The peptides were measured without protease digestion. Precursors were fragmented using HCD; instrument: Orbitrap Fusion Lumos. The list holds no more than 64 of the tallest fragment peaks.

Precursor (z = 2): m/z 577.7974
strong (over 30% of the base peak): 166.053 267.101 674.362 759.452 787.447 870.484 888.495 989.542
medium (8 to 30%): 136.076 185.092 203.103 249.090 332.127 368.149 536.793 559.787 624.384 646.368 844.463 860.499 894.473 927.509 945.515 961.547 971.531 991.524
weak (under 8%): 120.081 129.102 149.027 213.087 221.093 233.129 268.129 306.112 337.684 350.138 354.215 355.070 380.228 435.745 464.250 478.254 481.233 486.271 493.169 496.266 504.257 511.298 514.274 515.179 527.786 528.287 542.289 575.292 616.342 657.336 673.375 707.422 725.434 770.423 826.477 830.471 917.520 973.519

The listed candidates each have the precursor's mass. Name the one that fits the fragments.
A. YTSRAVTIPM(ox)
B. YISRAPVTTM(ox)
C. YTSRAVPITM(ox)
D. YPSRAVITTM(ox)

Chosen: D (YPSRAVITTM(ox)).

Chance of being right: 99%
Peak identities:
y1 166.053
y2 267.101
y3 368.149
y4 481.233
y8 894.473
y9 991.524
y9 2+ 496.266
b4 504.257
b5 575.292
b6 674.362
b6 2+ 337.684
b7 787.447
b8 888.495
b9 989.542
y2-CH4SO 203.103
y2-H2O 249.090
y3-H2O 350.138
y8-CH4SO 830.471
y9-H2O 973.519
b6-NH3 657.336
b7-NH3 770.423
b8-H2O 870.484
b8-H2O 2+ 435.745
b9-H2O 971.531
b9-H2O 2+ 486.271
a2 233.129
a6 646.368
a7 759.452
a8 860.499
a9 961.547
int(PS) 185.092
int(PSRAV) 511.298
int(PSRAVI) 624.384
Y immonium 136.076